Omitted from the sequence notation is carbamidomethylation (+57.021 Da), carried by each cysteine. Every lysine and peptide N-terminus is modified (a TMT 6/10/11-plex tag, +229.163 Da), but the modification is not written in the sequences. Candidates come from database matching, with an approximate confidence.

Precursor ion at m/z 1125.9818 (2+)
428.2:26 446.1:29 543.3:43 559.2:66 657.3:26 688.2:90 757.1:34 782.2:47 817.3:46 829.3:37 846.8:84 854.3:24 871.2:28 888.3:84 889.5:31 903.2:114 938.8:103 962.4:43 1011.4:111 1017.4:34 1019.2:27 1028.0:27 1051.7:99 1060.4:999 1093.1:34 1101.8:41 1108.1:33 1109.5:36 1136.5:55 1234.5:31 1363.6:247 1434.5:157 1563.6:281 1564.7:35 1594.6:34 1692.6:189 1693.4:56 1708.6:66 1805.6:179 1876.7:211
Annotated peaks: 428.2: y4-H2O, 446.1: y4, 543.3: b3, 559.2: y5, 657.3: b4, 688.2: y6, 817.3: y7, 829.3: b6, 871.2: y8-NH3, 888.3: y8, 1017.4: y9, 1136.5: b9-H3PO4, 1234.5: b9, 1363.6: b10, 1434.5: b11, 1563.6: b12, 1564.7: b12+i, 1594.6: b13-H3PO4, 1692.6: b13, 1693.4: b13+i, 1708.6: y15, 1805.6: b14, 1876.7: b15
Best hit: ITVNGDS[Phospho]S[Phospho]AEAEELANEI
Confidence: 0.95
PTMs: phosphorylation on S7 and phosphorylation on S8
Calculated mass: 2249.9545 Da
Precursor mass error: -2.4 ppm
Backbone bonds with an ion: 10 of 17
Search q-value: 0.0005
Source protein: N-alpha-acetyltransferase 15, NatA auxiliary subunit (NAA15, Q9BXJ9)
Protein positions: 849-866
Organism: Homo sapiens
Observed mass: 2249.949 Da
Stretches of unproven order: I1-V3, G5-D6, S7-A9, N16-I18

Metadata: Organism of origin: Homo sapiens. Sample details: strain: HEK293T; material: cells; extract: phosphopeptide enrichment (Fe-NTA); fraction: 2. The peptides come from proteins digested with trypsin. Acquired on Orbitrap Fusion Lumos with CID. Low-resolution MS/MS; allow 0.5 m/z on fragment masses.